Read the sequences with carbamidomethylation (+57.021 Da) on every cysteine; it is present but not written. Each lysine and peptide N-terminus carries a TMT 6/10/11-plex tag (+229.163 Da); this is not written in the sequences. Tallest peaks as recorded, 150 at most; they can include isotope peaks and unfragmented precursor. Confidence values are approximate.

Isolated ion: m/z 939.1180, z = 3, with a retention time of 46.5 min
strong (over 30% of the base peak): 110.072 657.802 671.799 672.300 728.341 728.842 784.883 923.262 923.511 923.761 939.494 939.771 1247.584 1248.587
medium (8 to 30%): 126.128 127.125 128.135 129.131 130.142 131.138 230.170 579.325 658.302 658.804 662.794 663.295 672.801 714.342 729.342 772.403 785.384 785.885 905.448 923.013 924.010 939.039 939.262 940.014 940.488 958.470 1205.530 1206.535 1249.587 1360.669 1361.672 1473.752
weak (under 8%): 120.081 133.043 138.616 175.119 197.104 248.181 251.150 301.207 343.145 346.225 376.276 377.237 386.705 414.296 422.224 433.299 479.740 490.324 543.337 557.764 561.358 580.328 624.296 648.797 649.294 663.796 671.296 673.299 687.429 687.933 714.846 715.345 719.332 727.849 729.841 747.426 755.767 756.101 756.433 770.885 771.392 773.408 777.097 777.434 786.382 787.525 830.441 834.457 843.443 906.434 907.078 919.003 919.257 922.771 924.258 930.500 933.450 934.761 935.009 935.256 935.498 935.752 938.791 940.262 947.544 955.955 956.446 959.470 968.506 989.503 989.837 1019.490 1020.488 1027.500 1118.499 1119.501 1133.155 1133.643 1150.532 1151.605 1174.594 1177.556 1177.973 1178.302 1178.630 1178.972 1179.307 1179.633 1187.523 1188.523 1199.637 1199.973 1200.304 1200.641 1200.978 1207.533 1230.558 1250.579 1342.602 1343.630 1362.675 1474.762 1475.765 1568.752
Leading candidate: ALENDADCSHLLPMNPNDGSLFR [0.99]
Formula: C116[13C]4H188N33[15N]O40S2
Share of listed intensity explained: 54%
Cleavages seen: 16 of 22
Protein match: Plastin 1 (Pls1, A0A0G2QC04)
Protein positions: 135-157
Ion assignments:
immonium H	110.072
immonium F	120.081
reporter ion	126.128
reporter ion	127.125
reporter ion	128.135
reporter ion	129.131
reporter ion	130.142
reporter ion	131.138
immonium C(cam)	133.043
y1	175.119
tag ion	230.170
int HL	251.150
b1	301.207
int PMN	343.145
b2	414.296
b3	543.337
y5	579.325
y5 M+1	580.328
y11^2	624.296
b10-18^2	662.794
b10-18^2 M+1	663.295
b10-18^2 M+2	663.796
b10^2	671.799
b10^2 M+1	672.300
b10^2 M+2	672.801
b10^2 M+3	673.299
b11-18^2	719.332
b11^2	728.341
b11^2 M+1	728.842
b11^2 M+2	729.342
b11^2 M+3	729.841
b5	772.403
b5 M+1	773.408
b12^2	784.883
b12^2 M+1	785.384
b12^2 M+2	785.885
b12^2 M+3	786.382
b6	843.443
y8	905.448
b15^2	955.955
b7	958.470
b7 M+1	959.470
y9	1019.490
y9 M+1	1020.488
b8	1118.499
b8 M+1	1119.501
y10	1150.532
b9-18	1187.523
b9-18 M+1	1188.523
b9	1205.530
b9 M+1	1206.535
b9 M+2	1207.533
y11-17	1230.558
y11	1247.584
y11 M+1	1248.587
y11 M+2	1249.587
b10	1342.602
y12	1360.669
y12 M+1	1361.672
y12 M+2	1362.675
y13	1473.752
y13 M+1	1474.762
y13 M+2	1475.765
b12	1568.752

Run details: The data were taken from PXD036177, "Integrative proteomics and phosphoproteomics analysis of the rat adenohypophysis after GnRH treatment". Sample species: Rattus norvegicus. Experimental condition: material: adenohypophysis; multiplexed conditions: negative control and GnRH (gonadorelin) treated. Digested with trypsin. How were the spectra acquired? On Q Exactive HF, using HCD.